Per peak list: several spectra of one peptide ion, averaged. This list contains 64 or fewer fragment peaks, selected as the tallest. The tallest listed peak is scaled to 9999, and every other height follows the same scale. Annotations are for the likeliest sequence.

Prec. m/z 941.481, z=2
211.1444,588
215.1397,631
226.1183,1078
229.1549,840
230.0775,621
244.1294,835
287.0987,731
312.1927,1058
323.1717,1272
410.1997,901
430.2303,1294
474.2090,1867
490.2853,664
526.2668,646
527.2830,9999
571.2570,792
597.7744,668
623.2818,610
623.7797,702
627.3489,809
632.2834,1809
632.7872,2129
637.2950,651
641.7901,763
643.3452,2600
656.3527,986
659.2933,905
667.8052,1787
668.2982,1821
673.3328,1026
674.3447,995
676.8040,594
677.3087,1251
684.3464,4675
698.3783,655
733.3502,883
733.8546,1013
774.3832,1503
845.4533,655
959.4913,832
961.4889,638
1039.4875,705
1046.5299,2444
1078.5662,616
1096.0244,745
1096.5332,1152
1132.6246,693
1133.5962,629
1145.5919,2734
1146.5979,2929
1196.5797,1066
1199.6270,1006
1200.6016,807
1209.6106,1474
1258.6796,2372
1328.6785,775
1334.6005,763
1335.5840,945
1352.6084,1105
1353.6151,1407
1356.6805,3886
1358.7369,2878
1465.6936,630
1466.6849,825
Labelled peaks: b5 (637.2950); b11++ (597.7744); b13 (1352.6084); b13++ (676.8040); b14 (1465.6936); b14++ (733.3502); b12-H2O++ (632.2834); b13-H2O (1334.6005); b13-NH3 (1335.5840); b13-H2O++ (667.8052); b13-NH3++ (668.2982); a2 (215.1397); b12-H2O++ iso1 (632.7872); b14++ iso1 (733.8546); b13 iso1 (1353.6151); b14 iso1 (1466.6849)
Hits:
1. ELEHQLNDSGASAIVIVS	90%
PTMs: none
Formula: C80H132N22O30
Calculated monoisotopic mass: 1880.9480 Da
Explained intensity: 20%
Protein match: Long-chain-fatty-acid--CoA ligase (fadD, P69451)
Residues: 112-129
Species: Escherichia coli
Order not fixed by the main ion series: E1-Q5, L6-A11, S12-A13, V15-S18

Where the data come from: The sample was prepared from Escherichia coli. MS/MS fragmentation: HCD.